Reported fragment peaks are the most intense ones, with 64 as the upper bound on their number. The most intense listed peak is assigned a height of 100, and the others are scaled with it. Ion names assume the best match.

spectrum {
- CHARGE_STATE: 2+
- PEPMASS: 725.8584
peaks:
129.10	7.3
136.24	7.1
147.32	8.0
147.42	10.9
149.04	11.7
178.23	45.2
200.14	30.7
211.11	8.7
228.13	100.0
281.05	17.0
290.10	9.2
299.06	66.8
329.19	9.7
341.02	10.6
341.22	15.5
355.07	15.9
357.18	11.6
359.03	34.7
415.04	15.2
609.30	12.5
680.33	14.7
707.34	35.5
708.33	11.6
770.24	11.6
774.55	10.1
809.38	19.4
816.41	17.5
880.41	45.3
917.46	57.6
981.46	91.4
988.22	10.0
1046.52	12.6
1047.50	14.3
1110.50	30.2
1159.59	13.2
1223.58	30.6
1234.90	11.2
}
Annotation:
y(5)+: 609.30
y(6)+ +A: 680.33
y(7)+ +E: 809.38
y(8)+ +A: 880.41
y(9)+ +T: 981.46
y(10)+ +E: 1110.50
y(11)+ +L: 1223.58
b(2)+ +IN: 228.13
b(3)+ +L: 341.22
y(1)-H2O+: 129.10
y(8)-CH4SO+: 816.41
y(9)-CH4SO+: 917.46
y(11)-CH4SO+: 1159.59
b(2)-NH3+: 211.11
a(2)+: 200.14
internal NLE: 357.18
Best match: INLETAEASDM(+15.99)IK, 99%
Formula: C60H103N15O24S
Error: +0.1 ppm
Cleavages seen: 7 of 12
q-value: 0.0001
Source protein: Succinate--CoA ligase [ADP-forming] subunit beta, mitochondrial (LOC113493526, A0A7E5VGA9)
Protein positions: 214-226
Species: Trichoplusia ni
Neutral mass: 1449.702 Da
Order not shown by the fragments: I1-N2, S9-K13

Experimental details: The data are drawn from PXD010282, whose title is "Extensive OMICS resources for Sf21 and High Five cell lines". Organisms in this study: Spodoptera frugiperda and Trichoplusia ni. The sample: strain: High Five; material: cells; extract: tryptic peptides, high pH reversed-phase prefractionated; method: MaxQuant Andromeda peak list, HCD FTMS. The digest was prepared with trypsin. Fragments with a clear isotope pattern were recalculated as singly charged ions.